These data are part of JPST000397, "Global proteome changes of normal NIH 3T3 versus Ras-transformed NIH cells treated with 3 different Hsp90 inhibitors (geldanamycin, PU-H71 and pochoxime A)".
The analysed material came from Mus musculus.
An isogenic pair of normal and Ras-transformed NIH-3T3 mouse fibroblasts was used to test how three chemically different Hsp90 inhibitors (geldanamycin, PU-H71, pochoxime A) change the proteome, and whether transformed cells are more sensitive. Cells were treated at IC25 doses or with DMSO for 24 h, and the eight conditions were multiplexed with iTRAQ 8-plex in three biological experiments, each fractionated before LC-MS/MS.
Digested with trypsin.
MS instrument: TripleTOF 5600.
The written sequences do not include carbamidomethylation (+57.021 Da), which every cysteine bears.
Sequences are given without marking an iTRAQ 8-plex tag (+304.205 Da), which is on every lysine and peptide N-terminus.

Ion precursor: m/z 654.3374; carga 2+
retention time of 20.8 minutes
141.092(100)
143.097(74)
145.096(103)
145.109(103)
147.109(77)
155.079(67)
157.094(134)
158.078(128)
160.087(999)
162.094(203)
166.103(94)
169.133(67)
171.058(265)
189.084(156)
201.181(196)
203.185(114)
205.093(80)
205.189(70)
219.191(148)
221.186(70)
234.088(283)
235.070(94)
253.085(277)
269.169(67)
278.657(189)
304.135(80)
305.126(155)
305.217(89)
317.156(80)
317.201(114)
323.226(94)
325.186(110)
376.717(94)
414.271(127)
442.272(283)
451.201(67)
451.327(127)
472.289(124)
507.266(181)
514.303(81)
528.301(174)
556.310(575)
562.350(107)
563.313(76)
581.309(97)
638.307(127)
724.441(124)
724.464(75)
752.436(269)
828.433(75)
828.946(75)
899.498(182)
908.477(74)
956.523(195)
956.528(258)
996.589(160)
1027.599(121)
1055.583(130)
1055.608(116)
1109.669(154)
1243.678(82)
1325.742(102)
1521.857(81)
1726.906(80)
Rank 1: HNPVFGVM[Oxidation]S - very strong, 99%
Modifications: oxidation on M8
Elemental formula: C51[13C]7H90N15[15N]O16S
Monoisotopic mass: 1306.6647 Da
Share of listed intensity explained: 28%
Bonds covered: 6 of 8
Stretches of unproven order: P3-V4, M8-S9
Interpreted peaks: 253.085 -> y2 | 376.717 -> b4++ | 414.271 -> a1 | 442.272 -> b1 | 451.201 -> int(FGVM[Oxidation]) | 528.301 -> b7++ | 556.310 -> b2 | 724.441 -> a4 | 752.436 -> b4 | 899.498 -> b5 | 956.523 -> b6 | 1027.599 -> a7 | 1055.583 -> b7